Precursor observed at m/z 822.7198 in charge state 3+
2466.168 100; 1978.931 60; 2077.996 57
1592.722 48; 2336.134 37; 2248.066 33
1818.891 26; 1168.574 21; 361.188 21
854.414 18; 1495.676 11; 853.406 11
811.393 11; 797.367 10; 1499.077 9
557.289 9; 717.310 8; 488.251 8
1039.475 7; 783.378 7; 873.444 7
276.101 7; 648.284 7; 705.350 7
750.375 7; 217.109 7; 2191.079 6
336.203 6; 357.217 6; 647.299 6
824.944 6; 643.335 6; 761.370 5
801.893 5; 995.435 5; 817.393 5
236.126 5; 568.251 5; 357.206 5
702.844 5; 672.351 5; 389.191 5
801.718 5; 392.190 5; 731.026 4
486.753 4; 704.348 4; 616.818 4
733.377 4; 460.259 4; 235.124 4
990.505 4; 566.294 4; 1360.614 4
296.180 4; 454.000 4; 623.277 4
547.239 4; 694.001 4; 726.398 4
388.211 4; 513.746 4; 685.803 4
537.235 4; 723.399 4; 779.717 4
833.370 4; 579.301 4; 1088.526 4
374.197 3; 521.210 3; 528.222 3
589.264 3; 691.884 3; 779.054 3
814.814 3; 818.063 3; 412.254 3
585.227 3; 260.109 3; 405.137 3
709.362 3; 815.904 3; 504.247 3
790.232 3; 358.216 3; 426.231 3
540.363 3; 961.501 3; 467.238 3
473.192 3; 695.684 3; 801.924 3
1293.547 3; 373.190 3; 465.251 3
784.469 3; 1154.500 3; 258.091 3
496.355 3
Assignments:
  557.289 y5+
  783.378 y7+ +PE
  392.190 y7++
  1154.500 y11+
  1495.676 y14+ +HGF
  1592.722 y15+ +P
  853.406 y16++ +L
  1818.891 y17+ +L
  1978.931 y18+ +C[Carbamidomethyl]
  2077.996 y19+ +V
  2191.079 y20+ +L
  731.026 y20+++
  2248.066 y21+ +G
  276.101 b3+ +MSG
  389.191 b4+ +L
  488.251 b5+ +V
  648.284 b6+ +C[Carbamidomethyl]
  761.370 b7+ +L
  258.091 b3-H2O+
  361.188 a4+
  460.259 a5+
  733.377 a7+
  2466.168 prec+
  373.190 LVC[Carbamidomethyl] internal
  568.251 PHGFE internal
Sequence: MSGLVC[Carbamidomethyl]LLPHGFEGQGPEHSSAR
Est. probability: 0.90
Lower-ranked matches: none close
Modifications: carbamidomethylation on C6; Share of listed intensity explained: 53%; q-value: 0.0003; Source protein: 2-oxoglutarate dehydrogenase E1 component (sucA, Q57AX5); Protein positions: 771-793; Protein's organism: Brucella abortus; Observed mass: 2465.138 Da; Stretches of unproven order: M1-S2, H10-F12, E13-G16, P17-E18, H19-R23

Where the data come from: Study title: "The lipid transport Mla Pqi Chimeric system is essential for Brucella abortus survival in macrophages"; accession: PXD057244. Material from Brucella abortus was analysed. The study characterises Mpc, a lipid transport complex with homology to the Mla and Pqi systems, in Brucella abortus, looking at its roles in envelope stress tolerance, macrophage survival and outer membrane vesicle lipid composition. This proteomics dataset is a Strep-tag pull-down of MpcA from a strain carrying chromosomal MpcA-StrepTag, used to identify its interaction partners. Experimental condition: material: cell lysate; extract: Strep-tag affinity pull-down of MpcA (MagStrep XT beads). Protein digestion was performed with trypsin. MS instrument: timsTOF Pro.